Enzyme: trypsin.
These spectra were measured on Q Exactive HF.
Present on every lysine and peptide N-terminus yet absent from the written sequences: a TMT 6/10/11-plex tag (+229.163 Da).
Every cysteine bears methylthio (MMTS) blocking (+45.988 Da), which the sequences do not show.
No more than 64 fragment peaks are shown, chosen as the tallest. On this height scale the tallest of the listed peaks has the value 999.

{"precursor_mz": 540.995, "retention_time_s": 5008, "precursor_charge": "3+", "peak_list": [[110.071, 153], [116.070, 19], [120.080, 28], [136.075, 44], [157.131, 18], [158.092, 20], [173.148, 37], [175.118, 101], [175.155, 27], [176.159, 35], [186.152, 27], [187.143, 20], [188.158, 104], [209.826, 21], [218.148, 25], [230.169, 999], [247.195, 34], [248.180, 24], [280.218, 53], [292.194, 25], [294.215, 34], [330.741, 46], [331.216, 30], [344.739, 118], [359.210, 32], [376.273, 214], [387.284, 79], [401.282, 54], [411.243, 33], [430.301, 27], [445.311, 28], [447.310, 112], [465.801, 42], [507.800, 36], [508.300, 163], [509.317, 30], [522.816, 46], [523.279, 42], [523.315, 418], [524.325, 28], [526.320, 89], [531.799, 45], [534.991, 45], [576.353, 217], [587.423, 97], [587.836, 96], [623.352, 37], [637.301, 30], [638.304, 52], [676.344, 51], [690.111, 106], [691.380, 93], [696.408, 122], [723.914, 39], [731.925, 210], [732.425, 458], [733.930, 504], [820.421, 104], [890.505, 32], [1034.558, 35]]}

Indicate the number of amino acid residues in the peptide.
8 residues.

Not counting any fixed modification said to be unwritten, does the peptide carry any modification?
No.

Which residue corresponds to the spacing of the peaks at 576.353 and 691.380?
Peak-to-peak difference 115.027; matches aspartate (D), residue mass 115.027.

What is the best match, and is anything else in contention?
KTLEDEAK - 99%

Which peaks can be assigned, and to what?
230.169: cleaved tag, 294.215: b1 2+, 344.739: b2 2+, 376.273: y1, 401.282: b3 2+, 447.310: y2, 465.801: b4 2+, 523.315: b5 2+, 534.991: p-H2O 3+, 576.353: y3, 587.423: b1, 587.836: b6 2+, 623.352: b7 2+, 691.380: y4, 820.421: y5, 1034.558: y7

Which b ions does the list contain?
b1, b2, b3, b4, b5, b6 and b7.